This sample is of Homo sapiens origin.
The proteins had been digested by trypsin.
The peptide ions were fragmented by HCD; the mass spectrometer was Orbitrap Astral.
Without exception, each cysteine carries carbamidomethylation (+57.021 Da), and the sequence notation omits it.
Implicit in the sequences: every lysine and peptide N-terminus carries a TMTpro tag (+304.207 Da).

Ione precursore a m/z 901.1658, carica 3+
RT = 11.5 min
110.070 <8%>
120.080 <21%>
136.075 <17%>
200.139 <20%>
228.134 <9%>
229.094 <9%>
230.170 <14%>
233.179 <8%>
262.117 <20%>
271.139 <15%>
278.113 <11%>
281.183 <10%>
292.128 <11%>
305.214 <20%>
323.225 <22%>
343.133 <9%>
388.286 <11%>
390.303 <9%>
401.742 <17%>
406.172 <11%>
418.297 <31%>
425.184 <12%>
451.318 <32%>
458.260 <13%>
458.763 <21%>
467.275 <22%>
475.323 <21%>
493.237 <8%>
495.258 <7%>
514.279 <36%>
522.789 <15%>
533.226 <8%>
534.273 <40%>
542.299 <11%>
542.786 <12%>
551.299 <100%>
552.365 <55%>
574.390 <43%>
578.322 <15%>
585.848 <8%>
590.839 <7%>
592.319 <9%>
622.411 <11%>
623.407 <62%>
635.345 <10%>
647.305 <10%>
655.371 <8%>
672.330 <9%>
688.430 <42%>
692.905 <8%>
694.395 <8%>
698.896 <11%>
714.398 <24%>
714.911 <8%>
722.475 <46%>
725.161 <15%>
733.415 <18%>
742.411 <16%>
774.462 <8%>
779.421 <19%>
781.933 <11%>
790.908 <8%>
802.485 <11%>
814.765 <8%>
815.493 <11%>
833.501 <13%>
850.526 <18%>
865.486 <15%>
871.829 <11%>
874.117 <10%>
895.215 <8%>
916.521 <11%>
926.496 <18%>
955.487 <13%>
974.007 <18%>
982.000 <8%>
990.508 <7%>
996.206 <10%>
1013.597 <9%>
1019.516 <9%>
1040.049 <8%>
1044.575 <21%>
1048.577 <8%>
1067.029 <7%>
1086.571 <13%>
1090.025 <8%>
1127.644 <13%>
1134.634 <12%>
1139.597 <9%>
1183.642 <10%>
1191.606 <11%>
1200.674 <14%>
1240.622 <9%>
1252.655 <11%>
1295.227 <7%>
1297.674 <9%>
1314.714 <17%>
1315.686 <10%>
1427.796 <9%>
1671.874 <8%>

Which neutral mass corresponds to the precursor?
Result 2700.476 Da; calc: (m/z − 1.00728) × 3.

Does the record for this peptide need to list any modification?
No modifications to list.

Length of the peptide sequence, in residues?
Peptide length = 19 residues.

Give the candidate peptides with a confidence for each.
1) LGVNNNQGVNIFNYQVATK (confident, 99%)

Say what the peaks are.
451.318 y1
552.365 y2
623.407 y3
722.475 y4
850.526 y5
1013.597 y6
1127.644 y7
694.395 y9(2+)
418.297 b1
475.323 b2
574.390 b3
688.430 b4
802.485 b5
916.521 b6
1044.575 b7
1200.674 b9
1314.714 b10
1427.796 b11
833.501 y5-NH3
742.411 y10-H2O(2+)
1183.642 b9-NH3
1297.674 b10-NH3
1671.874 b13-NH3
390.303 a1
271.139 GVN internal
406.172 NYQ internal
425.184 FNY internal
120.080 F immonium
136.075 Y immonium
305.214 tag ion

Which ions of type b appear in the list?
b1, b2, b3, b4, b5, b6, b7, b9, b10 and b11.

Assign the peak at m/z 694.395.
That's y9(2+) at m/z 694.395, in other words the last 9 residues (IFNYQVATK), charge 2+.

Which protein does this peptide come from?
Rabankyrin-5 (ANKFY1, Q9P2R3), residues 1070 to 1088.